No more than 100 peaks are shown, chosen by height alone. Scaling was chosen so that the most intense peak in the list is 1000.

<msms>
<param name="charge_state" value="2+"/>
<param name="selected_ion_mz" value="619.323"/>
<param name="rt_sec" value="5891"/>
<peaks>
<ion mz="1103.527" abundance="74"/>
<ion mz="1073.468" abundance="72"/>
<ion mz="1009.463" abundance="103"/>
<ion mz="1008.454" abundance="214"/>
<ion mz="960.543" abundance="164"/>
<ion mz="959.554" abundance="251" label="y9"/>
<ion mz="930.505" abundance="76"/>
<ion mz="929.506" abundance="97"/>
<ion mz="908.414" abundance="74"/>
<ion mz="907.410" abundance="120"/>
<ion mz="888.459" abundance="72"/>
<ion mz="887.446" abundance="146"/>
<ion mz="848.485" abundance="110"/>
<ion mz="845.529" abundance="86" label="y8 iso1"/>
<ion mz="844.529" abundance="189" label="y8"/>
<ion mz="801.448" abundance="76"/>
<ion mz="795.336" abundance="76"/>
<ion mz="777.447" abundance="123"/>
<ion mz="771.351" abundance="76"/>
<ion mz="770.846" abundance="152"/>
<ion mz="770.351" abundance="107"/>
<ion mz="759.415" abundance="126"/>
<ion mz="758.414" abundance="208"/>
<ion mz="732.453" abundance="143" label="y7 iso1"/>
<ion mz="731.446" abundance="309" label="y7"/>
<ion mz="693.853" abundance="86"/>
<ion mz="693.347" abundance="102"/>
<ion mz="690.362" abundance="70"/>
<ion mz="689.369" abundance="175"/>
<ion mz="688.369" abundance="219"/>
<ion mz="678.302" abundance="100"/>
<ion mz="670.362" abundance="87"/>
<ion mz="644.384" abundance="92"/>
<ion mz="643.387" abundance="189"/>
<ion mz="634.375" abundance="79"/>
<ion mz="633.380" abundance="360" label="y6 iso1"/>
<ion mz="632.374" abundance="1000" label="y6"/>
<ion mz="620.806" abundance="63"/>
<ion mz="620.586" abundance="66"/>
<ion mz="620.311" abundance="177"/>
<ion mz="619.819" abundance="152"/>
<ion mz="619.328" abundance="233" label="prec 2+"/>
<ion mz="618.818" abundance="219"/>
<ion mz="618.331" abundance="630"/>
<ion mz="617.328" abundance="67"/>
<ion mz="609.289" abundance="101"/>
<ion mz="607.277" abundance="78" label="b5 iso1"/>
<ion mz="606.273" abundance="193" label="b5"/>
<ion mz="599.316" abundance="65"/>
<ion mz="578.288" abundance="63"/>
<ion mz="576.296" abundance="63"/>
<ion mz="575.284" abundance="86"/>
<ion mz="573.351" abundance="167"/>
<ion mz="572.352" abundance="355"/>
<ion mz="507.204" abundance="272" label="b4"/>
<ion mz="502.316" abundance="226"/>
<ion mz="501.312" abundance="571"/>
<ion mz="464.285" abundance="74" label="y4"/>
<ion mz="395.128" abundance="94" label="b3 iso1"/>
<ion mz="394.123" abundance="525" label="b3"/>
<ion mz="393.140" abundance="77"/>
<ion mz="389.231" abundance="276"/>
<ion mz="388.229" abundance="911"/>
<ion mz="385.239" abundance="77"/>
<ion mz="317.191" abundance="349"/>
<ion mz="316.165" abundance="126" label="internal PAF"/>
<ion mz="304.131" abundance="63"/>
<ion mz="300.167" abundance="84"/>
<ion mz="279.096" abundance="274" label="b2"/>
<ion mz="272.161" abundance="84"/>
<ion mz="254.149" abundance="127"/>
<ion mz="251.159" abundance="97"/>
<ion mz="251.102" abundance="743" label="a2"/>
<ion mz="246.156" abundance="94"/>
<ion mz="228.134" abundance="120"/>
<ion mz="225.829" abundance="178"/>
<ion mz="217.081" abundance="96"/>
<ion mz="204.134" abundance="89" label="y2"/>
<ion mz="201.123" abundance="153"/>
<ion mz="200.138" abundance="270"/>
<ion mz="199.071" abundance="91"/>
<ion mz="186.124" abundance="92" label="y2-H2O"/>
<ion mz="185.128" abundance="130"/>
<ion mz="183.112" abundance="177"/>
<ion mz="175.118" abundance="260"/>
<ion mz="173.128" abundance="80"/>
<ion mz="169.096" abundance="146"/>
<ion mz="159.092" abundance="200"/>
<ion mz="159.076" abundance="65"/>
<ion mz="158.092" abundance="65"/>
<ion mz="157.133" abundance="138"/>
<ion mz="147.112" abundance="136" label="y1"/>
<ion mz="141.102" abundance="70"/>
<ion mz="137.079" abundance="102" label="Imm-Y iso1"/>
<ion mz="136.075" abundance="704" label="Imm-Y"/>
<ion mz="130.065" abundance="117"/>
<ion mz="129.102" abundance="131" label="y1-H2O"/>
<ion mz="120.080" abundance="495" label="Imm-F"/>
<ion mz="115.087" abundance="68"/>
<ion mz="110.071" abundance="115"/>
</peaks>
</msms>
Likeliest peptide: DYN[+0.9840]LVPAFLGK
Certainty: 0.99
Next best: -
Calculated monoisotopic mass: 1236.6390 Da
Explained intensity: 37%
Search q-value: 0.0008
Protein: Transcriptional adapter 2-beta (TADA2B, Q86TJ2)
Residues: 225-235

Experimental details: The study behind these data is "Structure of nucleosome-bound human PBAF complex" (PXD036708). The sample derives from Homo sapiens. Conditions of this sample: strain: Expi293F; material: purified recombinant PBAF complex bound to acetylated nucleosome; treatment: DSS cross-linking with ADP-BeF3. The digest was prepared with trypsin. The spectra come from Q Exactive, and fragmentation was by HCD.